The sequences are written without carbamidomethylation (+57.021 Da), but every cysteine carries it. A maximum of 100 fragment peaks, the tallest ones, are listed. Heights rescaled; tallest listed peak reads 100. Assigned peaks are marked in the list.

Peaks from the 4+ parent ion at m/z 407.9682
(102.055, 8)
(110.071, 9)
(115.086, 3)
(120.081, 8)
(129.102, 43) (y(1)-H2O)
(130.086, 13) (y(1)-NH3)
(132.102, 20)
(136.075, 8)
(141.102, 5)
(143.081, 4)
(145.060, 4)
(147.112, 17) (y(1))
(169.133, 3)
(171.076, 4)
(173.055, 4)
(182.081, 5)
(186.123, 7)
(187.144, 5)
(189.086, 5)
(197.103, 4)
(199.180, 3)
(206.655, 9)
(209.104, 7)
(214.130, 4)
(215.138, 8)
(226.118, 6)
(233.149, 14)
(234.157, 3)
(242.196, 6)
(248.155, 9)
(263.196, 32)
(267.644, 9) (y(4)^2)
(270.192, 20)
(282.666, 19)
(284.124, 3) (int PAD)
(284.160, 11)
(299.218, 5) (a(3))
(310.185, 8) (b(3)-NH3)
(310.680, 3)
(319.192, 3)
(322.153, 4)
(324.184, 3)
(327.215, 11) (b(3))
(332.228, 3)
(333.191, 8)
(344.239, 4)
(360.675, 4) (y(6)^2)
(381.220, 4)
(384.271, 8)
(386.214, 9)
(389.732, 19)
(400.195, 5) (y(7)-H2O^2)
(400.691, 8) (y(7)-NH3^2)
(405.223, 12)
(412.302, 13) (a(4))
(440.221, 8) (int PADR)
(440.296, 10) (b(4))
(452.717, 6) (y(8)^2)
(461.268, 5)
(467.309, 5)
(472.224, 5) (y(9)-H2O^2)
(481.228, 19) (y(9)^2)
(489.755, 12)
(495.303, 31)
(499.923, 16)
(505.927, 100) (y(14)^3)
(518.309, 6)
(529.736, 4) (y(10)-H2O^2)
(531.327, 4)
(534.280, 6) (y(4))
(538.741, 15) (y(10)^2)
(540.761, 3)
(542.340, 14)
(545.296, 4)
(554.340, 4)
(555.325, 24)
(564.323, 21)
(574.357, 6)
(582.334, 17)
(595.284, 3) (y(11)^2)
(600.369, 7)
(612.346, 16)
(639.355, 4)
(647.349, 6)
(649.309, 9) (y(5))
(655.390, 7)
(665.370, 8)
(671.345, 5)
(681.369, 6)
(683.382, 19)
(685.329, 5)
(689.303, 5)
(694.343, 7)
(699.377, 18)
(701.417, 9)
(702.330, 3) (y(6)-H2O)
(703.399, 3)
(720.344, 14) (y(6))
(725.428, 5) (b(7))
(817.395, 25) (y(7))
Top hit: IGRIIDGSPADRCAK
Certainty: 0.99
Explained intensity: 37%
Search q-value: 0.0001
Protein match: Membrane-associated guanylate kinase, WW and PDZ domain-containing protein 2 (MAGI2, Q86UL8)
Location: 954-968
Organism: Homo sapiens
Measured neutral mass: 1627.844 Da
Order not fixed by the main ion series: G2-R3, R12-A14

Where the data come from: Source organism: Homo sapiens. The sample: material: brain; extract: sarkosyl-insoluble fraction; method: label-free LC-MS/MS, Q Exactive Plus. The peptides result from digestion with trypsin. These are HCD spectra.